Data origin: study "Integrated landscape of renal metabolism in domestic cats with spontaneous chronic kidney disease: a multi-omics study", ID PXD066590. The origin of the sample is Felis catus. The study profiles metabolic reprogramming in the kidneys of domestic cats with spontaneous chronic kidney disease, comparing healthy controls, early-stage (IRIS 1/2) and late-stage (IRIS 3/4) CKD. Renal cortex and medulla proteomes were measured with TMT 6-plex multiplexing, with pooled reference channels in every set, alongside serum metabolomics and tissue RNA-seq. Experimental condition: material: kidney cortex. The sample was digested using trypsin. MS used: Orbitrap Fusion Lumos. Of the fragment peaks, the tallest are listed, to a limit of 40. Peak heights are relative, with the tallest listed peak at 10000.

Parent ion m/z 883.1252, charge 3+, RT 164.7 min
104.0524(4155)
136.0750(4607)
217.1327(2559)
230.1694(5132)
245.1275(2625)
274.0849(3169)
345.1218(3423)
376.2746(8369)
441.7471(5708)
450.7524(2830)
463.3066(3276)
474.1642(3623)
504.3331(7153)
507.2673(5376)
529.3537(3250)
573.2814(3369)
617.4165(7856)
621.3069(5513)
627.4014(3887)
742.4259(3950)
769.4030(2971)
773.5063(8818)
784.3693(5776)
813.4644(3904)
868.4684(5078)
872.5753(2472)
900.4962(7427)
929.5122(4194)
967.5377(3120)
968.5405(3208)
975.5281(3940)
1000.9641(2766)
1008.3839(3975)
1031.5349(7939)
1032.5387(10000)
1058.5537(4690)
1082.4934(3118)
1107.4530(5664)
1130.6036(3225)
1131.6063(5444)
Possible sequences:
#1 (ac)-AC(cam)AEYSFHVPSLEELVGVLQK(tmt)	very high
Formula: C117[13C]4H188N27[15N]O36S
Calculated mass: 2646.3566 Da
Mass error: -1.1 ppm
Share of listed intensity explained: 34%
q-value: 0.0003
Protein: Chromosome 11 open reading frame 54 (CD1H11orf54, A0ABI7XGP8)
Location: 2-22
Organism: Felis catus
Precursor neutral mass: 2646.354 Da
Order not fixed by the main ion series: A1-C2, Y5-H8, P10-L15, G17-V18
Marked peaks:
m/z 773.5063: y5
m/z 376.2746: y1
m/z 617.4165: y3
m/z 504.3331: y2
m/z 1107.4530: b9
m/z 230.1694: cleaved tag
m/z 136.0750: imm. Y
m/z 1008.3839: b8
m/z 474.1642: b4
m/z 345.1218: b3
m/z 274.0849: b2
m/z 872.5753: y6